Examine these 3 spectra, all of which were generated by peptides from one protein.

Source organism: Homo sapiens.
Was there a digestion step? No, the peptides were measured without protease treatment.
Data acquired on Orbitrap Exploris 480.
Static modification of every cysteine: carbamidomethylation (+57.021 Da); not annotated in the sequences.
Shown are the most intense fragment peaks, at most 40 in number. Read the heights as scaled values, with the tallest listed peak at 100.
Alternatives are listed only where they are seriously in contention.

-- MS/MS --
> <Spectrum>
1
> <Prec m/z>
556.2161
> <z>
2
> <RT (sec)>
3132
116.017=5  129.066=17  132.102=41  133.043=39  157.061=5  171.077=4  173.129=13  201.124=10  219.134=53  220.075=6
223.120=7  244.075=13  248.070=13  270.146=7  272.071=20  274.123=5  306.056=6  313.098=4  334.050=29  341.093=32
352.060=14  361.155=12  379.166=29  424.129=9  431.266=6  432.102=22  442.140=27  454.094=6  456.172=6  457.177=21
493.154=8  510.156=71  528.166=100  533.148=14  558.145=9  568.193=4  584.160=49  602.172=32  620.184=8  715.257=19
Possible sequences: {"(pyro)-QCCTSICSL": "secure, 99%"}
Fragment assignments:
| m/z | ion |
|---|---|
| 132.10 | y1 +L |
| 219.13 | y2 +S |
| 379.17 | y3 +C |
| 272.07 | b2 +(pyro)-QC |
| 432.10 | b3 +C |
| 533.15 | b4 +T |
| 620.18 | b5 +S |
| 201.12 | y2-H2O |
| 361.16 | y3-H2O |
| 602.17 | b5-H2O |
| 715.26 | b6-H2O |
| 244.08 | a2 |
| 133.04 | immonium C(cam) |

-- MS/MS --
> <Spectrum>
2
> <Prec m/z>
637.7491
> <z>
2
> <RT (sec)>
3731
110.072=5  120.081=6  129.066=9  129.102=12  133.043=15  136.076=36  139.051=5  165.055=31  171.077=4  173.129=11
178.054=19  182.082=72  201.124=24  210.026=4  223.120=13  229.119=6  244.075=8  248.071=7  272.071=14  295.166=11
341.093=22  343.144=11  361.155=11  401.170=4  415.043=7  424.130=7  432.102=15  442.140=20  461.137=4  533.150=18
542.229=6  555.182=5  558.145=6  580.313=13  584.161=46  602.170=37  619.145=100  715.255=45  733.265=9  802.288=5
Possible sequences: {"(pyro)-QCCTSICSLY": "secure, 99%"}
Fragment assignments:
| m/z | ion |
|---|---|
| 182.08 | y1 +Y |
| 295.17 | y2 +L |
| 542.23 | y4 +CS |
| 272.07 | b2 +(pyro)-QC |
| 432.10 | b3 +C |
| 533.15 | b4 +T |
| 733.27 | b6 +SI |
| 602.17 | b5-H2O |
| 715.26 | b6-H2O |
| 244.08 | a2 |
| 343.14 | int. SIC-H2O |
| 361.16 | int. SIC |
| 133.04 | immonium C(cam) |
| 136.08 | immonium Y |

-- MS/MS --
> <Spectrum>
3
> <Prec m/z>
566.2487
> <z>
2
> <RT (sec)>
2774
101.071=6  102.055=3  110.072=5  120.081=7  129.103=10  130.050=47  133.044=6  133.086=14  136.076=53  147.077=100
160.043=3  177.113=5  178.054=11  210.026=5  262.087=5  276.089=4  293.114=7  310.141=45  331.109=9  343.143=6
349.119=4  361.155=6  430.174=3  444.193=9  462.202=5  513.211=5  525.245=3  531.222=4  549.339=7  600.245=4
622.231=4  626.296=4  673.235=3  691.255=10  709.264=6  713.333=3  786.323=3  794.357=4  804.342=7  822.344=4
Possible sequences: {"CTSICSLYQ": "secure, 99%"}
Fragment assignments:
| m/z | ion |
|---|---|
| 147.08 | y1 +Q |
| 310.14 | y2 +Y |
| 262.09 | b2 +CT |
| 349.12 | b3 +S |
| 462.20 | b4 +I |
| 622.23 | b5 +C |
| 709.26 | b6 +S |
| 822.34 | b7 +L |
| 130.05 | y1-NH3 |
| 293.11 | y2-NH3 |
| 331.11 | b3-H2O |
| 444.19 | b4-H2O |
| 691.26 | b6-H2O |
| 804.34 | b7-H2O |
| 133.04 | a1 |
| 794.36 | a7 |
| 343.14 | int. SIC-H2O |
| 361.16 | int. SIC |
| 101.07 | immonium Q |
| 136.08 | immonium Y |

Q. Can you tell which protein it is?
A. Insulin (INS, P01308).

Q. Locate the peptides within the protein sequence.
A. QCCTSICSL (94-102), QCCTSICSLY (94-103), CTSICSLYQ (96-104).

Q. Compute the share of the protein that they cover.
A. 11 of its 110 residues (10%).